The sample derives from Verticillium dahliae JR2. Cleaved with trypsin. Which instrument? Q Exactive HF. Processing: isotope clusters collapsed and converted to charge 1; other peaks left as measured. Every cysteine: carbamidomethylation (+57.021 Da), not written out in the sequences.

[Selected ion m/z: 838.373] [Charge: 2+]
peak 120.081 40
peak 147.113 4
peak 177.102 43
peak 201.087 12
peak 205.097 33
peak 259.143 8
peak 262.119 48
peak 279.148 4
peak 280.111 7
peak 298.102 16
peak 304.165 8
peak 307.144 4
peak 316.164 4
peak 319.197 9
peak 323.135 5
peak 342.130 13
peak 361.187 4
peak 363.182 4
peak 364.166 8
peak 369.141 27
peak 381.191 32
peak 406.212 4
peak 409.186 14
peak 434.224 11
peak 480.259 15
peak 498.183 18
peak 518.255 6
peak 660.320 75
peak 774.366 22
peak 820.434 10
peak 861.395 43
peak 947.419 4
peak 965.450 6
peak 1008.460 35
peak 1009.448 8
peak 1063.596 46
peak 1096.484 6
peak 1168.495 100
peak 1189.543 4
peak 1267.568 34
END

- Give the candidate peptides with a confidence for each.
  GFGFVCFSNPEDATK
Match probability: 0.99

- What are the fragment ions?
  * 1168.50 = y10
* 660.32 = y6
* 262.12 = b3
* 861.40 = y8
* 177.10 = a2
* 120.08 = F immonium
* 1008.46 = y9
* 1267.57 = y11
* 205.10 = b2
* 381.19 = a4
* 774.37 = y7
* 409.19 = b4
* 342.13 = internal PED
* 434.22 = y4
* 319.20 = y3
* 304.17 = internal GFV
* 147.11 = y1

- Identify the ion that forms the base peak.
  m/z 1168.495, ion y10, the last 10 residues (CFSNPEDATK), charge 1+.

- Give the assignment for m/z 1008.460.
  m/z: 1008.460 | Ion: y9 | Description: the last 9 residues (FSNPEDATK), charge 1+

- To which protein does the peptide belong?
  Polyadenylate-binding protein (VDGE_01629, A0A444RXF7), residues 475 to 489; it is shared, with other genes numbering 1.